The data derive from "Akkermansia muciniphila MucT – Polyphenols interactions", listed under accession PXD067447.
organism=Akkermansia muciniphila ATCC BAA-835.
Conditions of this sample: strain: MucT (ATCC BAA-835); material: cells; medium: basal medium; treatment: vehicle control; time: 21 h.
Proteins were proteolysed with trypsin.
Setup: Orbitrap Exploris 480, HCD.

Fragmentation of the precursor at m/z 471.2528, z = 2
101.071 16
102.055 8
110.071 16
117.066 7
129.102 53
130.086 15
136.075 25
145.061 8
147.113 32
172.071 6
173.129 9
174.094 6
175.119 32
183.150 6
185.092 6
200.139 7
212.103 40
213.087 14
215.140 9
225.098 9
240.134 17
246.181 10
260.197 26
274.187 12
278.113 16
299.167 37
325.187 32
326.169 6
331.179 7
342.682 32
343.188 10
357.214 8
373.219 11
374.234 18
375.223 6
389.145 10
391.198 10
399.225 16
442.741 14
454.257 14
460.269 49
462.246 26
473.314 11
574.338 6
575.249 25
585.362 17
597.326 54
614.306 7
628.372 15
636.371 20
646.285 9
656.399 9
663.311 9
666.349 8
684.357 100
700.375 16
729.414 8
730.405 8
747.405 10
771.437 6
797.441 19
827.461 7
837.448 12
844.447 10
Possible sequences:
1. GSLSHWVR	confident
PTMs: none
Calculated mass: 940.4879 Da
Matched intensity: 42%
Cleavages seen: 7 of 7
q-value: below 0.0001
Organism: Akkermansia muciniphila
Fragment assignments:
684.357: y5
597.326: y4
460.269: y3
299.167: y4(2+)
175.119: y1
342.682: y5(2+)
462.246: prec-H2O(2+)
797.441: y6
240.134: b3-H2O
399.225: y6(2+)
110.071: imm H
442.741: y7(2+)
274.187: y2
225.098: int. SH
145.061: b2
666.349: y5-H2O
117.066: a2